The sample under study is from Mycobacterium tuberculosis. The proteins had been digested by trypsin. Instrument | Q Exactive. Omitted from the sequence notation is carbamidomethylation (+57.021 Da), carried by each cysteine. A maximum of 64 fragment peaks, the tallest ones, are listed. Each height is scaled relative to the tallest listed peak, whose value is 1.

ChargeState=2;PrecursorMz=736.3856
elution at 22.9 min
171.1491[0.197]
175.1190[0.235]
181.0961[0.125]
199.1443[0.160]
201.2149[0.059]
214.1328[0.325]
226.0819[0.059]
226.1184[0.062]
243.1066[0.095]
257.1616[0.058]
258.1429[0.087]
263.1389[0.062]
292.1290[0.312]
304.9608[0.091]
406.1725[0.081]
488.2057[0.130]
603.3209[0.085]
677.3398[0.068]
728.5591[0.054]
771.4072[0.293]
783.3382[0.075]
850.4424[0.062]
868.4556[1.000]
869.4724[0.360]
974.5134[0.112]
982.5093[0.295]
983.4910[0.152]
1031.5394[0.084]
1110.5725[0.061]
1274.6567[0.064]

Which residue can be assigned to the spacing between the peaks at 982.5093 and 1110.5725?
Subtraction gives 128.0632, which matches the residue mass of glutamine (Q) (128.0586).

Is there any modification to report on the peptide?
No, none.

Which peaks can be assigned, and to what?
175.12 y1 | 603.32 y6 | 771.41 y8 | 868.46 y9 | 982.51 y10 | 1110.57 y11 | 199.14 b2 | 850.44 y9-18 | 171.15 a2 | 226.12 int PAG | 243.11 int QN | 258.14 int TGV | 263.14 int VY | 292.13 int YQ | 406.17 int YQN

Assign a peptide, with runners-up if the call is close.
* VVYQNPPAGTGVNR	99%

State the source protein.
Serine/threonine-protein kinase PknB (pknB, P9WI81), residues 603 to 616.

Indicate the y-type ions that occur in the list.
y1, y6, y8, y9, y10 and y11.